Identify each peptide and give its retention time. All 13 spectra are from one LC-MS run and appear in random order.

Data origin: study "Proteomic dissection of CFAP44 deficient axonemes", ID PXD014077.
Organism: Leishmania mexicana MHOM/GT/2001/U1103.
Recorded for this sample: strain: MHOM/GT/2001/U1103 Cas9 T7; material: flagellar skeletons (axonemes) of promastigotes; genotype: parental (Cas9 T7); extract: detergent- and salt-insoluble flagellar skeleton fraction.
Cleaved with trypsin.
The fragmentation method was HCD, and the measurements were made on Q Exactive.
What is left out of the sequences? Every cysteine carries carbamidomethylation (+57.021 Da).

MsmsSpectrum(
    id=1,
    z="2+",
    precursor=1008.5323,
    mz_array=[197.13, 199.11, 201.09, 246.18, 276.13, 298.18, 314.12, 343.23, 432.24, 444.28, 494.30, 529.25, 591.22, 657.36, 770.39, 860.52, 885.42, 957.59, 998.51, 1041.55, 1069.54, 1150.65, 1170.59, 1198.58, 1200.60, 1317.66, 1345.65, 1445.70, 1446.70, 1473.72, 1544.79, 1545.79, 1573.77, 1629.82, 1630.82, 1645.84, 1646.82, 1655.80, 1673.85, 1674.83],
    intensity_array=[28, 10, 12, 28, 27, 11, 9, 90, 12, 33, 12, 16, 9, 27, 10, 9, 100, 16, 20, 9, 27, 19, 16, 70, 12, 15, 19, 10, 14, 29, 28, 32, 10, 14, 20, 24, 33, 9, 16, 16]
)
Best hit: AWRDGAIDLAEFQVTPVK (confidence 99%)
Interpreted peaks:
246.18: y2
343.23: y3
444.28: y4
529.25: b4
770.39: b7
885.42: b8
998.51: b9
1069.54: b10
1198.58: b11
1345.65: b12
1473.72: b13
1041.55: a10
1170.59: a11
1317.66: a12
197.13: internal PV
199.11: internal TP
201.09: internal AE
276.13: internal FQ
298.18: internal VTP
Recorded at 62.9 min

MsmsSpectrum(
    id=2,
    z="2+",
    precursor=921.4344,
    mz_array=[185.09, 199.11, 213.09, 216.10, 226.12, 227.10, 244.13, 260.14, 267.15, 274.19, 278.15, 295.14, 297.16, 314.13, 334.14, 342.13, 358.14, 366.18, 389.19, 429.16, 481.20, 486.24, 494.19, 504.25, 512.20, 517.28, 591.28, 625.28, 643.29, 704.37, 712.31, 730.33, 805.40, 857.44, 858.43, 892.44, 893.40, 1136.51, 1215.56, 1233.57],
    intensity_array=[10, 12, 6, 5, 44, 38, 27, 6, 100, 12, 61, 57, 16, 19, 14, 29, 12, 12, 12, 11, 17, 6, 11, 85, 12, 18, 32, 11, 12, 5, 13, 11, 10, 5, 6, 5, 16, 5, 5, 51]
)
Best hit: FFADKPDESTLSPEMK (confidence 99%)
Interpreted peaks:
278.15: y2
504.25: y4
591.28: y5
704.37: y6
805.40: y7
892.44: y8
1136.51: y10
1233.57: y11
295.14: b2
366.18: b3
481.20: b4
260.14: y2-H2O
389.19: y3-H2O
486.24: y4-H2O
1215.56: y11-H2O
730.33: y13-NH3^2+
267.15: a2
185.09: internal SP
199.11: internal PE-CO
213.09: internal PD
227.10: internal PE
244.13: internal DK
314.13: internal SPE
334.14: internal FAD
342.13: internal PDE
358.14: internal PEM
429.16: internal PDES
643.29: internal PDESTL
Recorded at 42.2 min

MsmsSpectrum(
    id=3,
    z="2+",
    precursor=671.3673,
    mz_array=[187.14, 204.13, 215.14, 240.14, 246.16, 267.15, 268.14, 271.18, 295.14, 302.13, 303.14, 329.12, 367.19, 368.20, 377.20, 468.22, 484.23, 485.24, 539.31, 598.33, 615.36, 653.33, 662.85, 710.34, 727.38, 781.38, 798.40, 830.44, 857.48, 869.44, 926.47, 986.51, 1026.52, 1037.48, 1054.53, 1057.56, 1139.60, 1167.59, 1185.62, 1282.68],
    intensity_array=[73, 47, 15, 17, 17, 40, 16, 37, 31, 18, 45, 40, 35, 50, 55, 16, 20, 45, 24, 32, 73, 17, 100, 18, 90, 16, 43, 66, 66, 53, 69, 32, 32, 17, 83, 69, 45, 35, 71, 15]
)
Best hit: RQAELEAAGQLR (confidence 99%)
Interpreted peaks:
615.36: y6
857.48: y8
986.51: y9
1057.56: y10
1185.62: y11
485.24: b4
598.33: b5
727.38: b6
798.40: b7
869.44: b8
926.47: b9
1054.53: b10
1167.59: b11
271.18: y2-NH3
268.14: b2-NH3
468.22: b4-NH3
710.34: b6-NH3
781.38: b7-NH3
662.85: prec-NH3^2+
Recorded at 25.6 min

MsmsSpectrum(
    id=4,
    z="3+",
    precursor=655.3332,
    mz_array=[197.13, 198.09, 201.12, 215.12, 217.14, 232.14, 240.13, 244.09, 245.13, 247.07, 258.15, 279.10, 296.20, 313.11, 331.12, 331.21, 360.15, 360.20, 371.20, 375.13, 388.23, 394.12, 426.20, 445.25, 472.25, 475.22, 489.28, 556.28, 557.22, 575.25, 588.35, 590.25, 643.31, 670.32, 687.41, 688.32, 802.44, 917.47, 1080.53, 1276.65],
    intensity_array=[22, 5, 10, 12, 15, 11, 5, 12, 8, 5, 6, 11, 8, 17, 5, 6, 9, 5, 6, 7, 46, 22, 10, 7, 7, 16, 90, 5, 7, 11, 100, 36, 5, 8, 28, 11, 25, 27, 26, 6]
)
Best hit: LMDQSLPVYDDVVTGVGR (confidence 99%)
Interpreted peaks:
232.14: y2
331.21: y3
388.23: y4
489.28: y5
588.35: y6
687.41: y7
802.44: y8
917.47: y9
1080.53: y10
1276.65: y12
245.13: b2
575.25: b5
215.12: y2-NH3
371.20: y4-NH3
472.25: y5-NH3
670.32: b6-H2O
217.14: a2
197.13: internal PV
201.12: internal SL
240.13: internal VTG-H2O
244.09: internal DQ
247.07: internal MD
258.15: internal VTG
279.10: internal YD
313.11: internal DQS-H2O
331.12: internal DQS
375.13: internal MDQ
394.12: internal YDD
475.22: internal PVYD
590.25: internal PVYDD
Recorded at 61.9 min

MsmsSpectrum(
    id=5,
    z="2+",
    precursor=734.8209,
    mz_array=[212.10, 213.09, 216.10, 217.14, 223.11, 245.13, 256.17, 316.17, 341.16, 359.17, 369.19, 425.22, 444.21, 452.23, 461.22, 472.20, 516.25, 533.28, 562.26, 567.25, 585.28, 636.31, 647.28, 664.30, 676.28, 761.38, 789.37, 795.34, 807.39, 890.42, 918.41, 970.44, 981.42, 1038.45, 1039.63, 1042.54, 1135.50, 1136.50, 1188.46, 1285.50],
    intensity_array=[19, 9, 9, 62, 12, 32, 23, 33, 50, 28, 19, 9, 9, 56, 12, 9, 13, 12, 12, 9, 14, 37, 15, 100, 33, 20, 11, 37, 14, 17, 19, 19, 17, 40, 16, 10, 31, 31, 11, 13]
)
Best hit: ADFPGWMPDYNR (confidence 99%)
Interpreted peaks:
452.23: y3
567.25: y4
664.30: y5
795.34: y6
981.42: y7
1038.45: y8
1135.50: y9
647.28: y5-NH3
341.16: internal PGW
472.20: internal PGWM
1136.50: y9 isotope
Likely also present: MLAALYGNPNFMK (2+), giving b2 245.13, b3 316.17, y3 425.22, y5 636.31, y8 970.44
Recorded at 59.2 min

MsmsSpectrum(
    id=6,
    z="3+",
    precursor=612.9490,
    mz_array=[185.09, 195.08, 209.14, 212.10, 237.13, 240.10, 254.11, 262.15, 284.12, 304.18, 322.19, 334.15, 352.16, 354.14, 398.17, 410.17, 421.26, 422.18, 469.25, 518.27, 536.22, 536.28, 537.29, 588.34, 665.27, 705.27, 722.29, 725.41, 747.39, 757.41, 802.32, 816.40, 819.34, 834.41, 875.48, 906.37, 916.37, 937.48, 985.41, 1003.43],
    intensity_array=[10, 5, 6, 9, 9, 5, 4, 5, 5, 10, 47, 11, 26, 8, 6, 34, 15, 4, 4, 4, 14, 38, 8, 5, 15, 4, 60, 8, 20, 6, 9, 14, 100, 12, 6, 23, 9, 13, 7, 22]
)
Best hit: AIHVDPNSPSPGENCSR (confidence 99%)
Interpreted peaks:
262.15: y2
422.18: y3
536.22: y4
665.27: y5
722.29: y6
819.34: y7
410.17: y7^2+
906.37: y8
1003.43: y9
322.19: b3
421.26: b4
536.28: b5
834.41: b8
705.27: y6-NH3
802.32: y7-NH3
985.41: y9-H2O
304.18: b3-H2O
518.27: b5-H2O
816.40: b8-H2O
185.09: internal SP
209.14: internal HV-CO
212.10: internal PN
237.13: internal HV
284.12: internal PGE
352.16: internal HVD
398.17: internal PGEN
Recorded at 22.2 min

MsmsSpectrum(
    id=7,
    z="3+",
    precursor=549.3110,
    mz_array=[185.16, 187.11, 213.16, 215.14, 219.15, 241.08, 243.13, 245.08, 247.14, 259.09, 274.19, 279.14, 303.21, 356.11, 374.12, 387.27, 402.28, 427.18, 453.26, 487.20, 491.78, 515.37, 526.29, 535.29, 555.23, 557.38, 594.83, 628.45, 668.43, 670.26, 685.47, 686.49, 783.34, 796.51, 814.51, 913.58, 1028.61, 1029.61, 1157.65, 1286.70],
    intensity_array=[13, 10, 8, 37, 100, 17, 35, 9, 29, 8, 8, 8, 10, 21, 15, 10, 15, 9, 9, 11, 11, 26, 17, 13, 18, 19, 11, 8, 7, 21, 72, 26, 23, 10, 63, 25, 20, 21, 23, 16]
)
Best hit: FVIEEDVEGLIVRK (confidence 99%)
Interpreted peaks:
303.21: y2
402.28: y3
515.37: y4
628.45: y5
685.47: y6
814.51: y7
913.58: y8
1028.61: y9
1157.65: y10
1286.70: y11
247.14: b2
796.51: y7-H2O
219.15: a2
185.16: internal VI-CO
213.16: internal VI
215.14: internal IE-CO
241.08: internal EE-H2O
243.13: internal IE
245.08: internal ED
259.09: internal EE
356.11: internal EED-H2O
374.12: internal EED
487.20: internal IEED
1029.61: y9 isotope
Recorded at 62.2 min

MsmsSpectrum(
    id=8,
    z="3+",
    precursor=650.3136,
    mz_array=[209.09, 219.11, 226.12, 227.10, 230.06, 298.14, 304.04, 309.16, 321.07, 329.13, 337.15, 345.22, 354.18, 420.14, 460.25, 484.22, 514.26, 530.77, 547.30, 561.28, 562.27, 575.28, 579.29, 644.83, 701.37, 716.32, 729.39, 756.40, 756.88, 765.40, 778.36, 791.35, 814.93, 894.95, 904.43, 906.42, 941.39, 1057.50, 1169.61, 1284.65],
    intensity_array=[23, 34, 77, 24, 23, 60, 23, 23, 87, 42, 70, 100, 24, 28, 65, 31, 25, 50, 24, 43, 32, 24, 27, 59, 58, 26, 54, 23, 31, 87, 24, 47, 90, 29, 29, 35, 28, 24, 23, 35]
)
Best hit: CCVQLLDRLSEDDVAR (confidence 99%)
Interpreted peaks:
345.22: y3
460.25: y4
575.28: y5
791.35: y7
904.43: y8
530.77: y9^2+
644.83: y11^2+
701.37: y12^2+
765.40: y13^2+
814.93: y14^2+
894.95: y15^2+
321.07: b2
420.14: b3
579.29: y10-H2O^2+
756.40: y13-H2O^2+
756.88: y13-NH3^2+
Recorded at 50.7 min

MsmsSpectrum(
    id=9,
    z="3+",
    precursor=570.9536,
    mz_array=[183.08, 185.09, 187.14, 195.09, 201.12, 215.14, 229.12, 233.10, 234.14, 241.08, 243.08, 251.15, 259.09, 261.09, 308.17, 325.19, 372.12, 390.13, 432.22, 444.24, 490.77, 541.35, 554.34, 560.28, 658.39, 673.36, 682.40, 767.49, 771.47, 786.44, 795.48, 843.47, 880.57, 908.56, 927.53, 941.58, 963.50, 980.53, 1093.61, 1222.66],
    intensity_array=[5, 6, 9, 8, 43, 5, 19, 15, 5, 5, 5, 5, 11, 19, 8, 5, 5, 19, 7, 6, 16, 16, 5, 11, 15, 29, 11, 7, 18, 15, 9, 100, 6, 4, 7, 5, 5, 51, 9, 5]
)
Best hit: VEMEELHGILQQER (confidence 99%)
Interpreted peaks:
432.22: y3
560.28: y4
673.36: y5
786.44: y6
843.47: y7
980.53: y8
490.77: y8^2+
1093.61: y9
1222.66: y10
229.12: b2
963.50: y8-NH3
201.12: a2
195.09: internal HG
233.10: internal EM-CO
241.08: internal EE-H2O
243.08: internal EM-H2O
251.15: internal LH
259.09: internal EE
261.09: internal EM
308.17: internal LHG
372.12: internal EME-H2O
390.13: internal EME
Likely also present: RNAVLQLLSK (2+), giving y2 234.14, b5 554.34, b6 682.40, b7 795.48, b8 908.56
Recorded at 47.6 min

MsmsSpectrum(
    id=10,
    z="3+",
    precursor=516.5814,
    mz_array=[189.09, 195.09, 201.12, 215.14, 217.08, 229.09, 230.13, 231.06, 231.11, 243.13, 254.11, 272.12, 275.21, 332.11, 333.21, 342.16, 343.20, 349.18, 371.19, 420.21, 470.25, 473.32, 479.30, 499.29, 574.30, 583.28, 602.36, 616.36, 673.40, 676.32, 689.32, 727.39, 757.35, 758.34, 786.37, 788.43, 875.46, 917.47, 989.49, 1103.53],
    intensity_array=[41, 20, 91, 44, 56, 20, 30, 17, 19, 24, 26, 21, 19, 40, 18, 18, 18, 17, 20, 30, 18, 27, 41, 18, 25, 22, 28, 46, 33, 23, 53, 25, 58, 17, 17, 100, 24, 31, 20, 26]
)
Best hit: TDDINNMQHGFKK (confidence 99%)
Interpreted peaks:
275.21: y2
479.30: y4
616.36: y5
875.46: y7
989.49: y8
1103.53: y9
217.08: b2
332.11: b3
727.39: y6-NH3
189.09: a2
342.16: internal HGF
470.25: internal HGFK
Recorded at 22.1 min

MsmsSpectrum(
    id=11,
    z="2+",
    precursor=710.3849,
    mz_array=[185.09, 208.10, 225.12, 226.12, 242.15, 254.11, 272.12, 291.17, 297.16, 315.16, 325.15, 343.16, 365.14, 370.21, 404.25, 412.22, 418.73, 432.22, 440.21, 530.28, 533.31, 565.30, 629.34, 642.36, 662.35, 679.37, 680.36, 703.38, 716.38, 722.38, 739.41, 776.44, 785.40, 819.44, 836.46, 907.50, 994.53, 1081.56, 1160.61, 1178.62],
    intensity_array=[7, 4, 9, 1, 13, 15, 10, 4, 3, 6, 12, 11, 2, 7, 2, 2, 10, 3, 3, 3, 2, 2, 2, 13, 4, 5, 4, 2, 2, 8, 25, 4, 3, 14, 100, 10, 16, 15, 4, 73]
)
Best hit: IQPSSAPPPLQER (confidence 99%)
Interpreted peaks:
432.22: y3
642.36: y5
739.41: y6
370.21: y6^2+
836.46: y7
418.73: y7^2+
907.50: y8
994.53: y9
1081.56: y10
1178.62: y11
242.15: b2
722.38: y6-NH3
819.44: y7-NH3
1160.61: y11-H2O
225.12: b2-NH3
185.09: internal PS
226.12: internal QP
254.11: internal PSS-H2O
272.12: internal PSS
343.16: internal PSSA
440.21: internal PSSAP
533.31: internal PPPLQ
662.35: internal PPPLQE
Recorded at 31.7 min

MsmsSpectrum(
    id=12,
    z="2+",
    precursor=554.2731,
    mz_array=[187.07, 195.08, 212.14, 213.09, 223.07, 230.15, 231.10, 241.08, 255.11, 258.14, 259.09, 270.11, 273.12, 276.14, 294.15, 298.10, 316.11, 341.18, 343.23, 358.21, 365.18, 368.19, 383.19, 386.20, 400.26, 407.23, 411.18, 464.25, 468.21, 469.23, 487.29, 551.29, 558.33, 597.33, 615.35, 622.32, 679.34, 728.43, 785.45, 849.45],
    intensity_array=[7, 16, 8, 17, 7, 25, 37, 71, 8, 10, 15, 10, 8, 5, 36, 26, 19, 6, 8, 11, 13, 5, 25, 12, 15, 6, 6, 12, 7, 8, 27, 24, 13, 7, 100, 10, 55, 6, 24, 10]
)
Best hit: EEGIGASGLM(ox)K (confidence 99%)
Interpreted peaks:
294.15: y2
407.23: y3
464.25: y4
551.29: y5
622.32: y6
679.34: y7
849.45: y9
259.09: b2
316.11: b3
230.15: y2-CH4SO
276.14: y2-H2O
343.23: y3-CH4SO
400.26: y4-CH4SO
487.29: y5-CH4SO
558.33: y6-CH4SO
615.35: y7-CH4SO
728.43: y8-CH4SO
785.45: y9-CH4SO
241.08: b2-H2O
298.10: b3-H2O
411.18: b4-H2O
468.21: b5-H2O
231.10: a2
187.07: internal EG
258.14: internal SGL
273.12: internal GASG
Recorded at 25.6 min

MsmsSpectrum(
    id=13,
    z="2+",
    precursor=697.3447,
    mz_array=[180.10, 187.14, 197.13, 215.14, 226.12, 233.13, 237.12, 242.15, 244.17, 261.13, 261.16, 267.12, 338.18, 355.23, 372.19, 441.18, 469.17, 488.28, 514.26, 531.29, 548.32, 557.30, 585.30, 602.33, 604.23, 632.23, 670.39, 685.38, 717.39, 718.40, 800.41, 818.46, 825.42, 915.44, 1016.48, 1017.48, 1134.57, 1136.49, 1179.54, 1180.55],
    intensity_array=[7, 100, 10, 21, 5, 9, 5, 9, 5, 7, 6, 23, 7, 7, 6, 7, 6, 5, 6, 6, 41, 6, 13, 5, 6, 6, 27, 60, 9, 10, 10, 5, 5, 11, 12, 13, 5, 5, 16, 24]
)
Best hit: TIYTDDHPLYR (confidence 99%)
Interpreted peaks:
338.18: y2
548.32: y4
685.38: y5
800.41: y6
915.44: y7
1016.48: y8
1179.54: y9
215.14: b2
531.29: y4-NH3
197.13: b2-H2O
187.14: a2
469.17: internal TDDH
1017.48: y8 isotope
Recorded at 33.4 min